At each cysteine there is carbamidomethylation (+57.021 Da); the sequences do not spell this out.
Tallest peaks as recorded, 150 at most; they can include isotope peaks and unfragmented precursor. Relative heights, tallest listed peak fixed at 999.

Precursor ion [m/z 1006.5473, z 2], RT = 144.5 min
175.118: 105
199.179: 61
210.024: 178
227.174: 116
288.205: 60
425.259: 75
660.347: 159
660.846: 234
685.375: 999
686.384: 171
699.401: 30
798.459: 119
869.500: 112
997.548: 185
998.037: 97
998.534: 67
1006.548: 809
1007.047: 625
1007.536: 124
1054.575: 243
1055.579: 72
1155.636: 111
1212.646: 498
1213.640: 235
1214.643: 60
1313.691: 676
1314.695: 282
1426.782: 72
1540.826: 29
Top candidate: LLASSNLTGTGQALPYHLR [0.99]
Mass error: -2.5 ppm
Explained intensity: 89%
Bond coverage: 14 of 18
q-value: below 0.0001
Protein match: Lipoprotein (PP_0512, Q88QI1)
Species: Pseudomonas putida
Neutral mass: 2011.080 Da
Fragment matches: 175.118: y1 | 288.205: y2 | 425.259: y3 | 685.375: y5 | 798.459: y6 | 869.500: y7 | 997.548: y8 | 1054.575: y9 | 1155.636: y10 | 1212.646: y11 | 1313.691: y12 | 1426.782: y13 | 1540.826: y14 | 227.174: b2 | 699.401: b7 | 199.179: a2 | 998.037: prec-17(2+) | 1006.548: prec(2+) | 686.384: y5 M+1 | 998.534: prec-17(2+) M+1 | 1007.047: prec(2+) M+1 | 1055.579: y9 M+1 | 1213.640: y11 M+1 | 1214.643: y11 M+2 | 1314.695: y12 M+1

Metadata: The sample was sourced from Pseudomonas putida KT2440. Sample conditions: strain: PaW85 (KT2440 isogenic); material: whole cells; genotype: wild type; medium: M9 glucose + casamino acids; time: mid-log phase. Enzyme: trypsin. What were the spectra measured on? LTQ Orbitrap XL.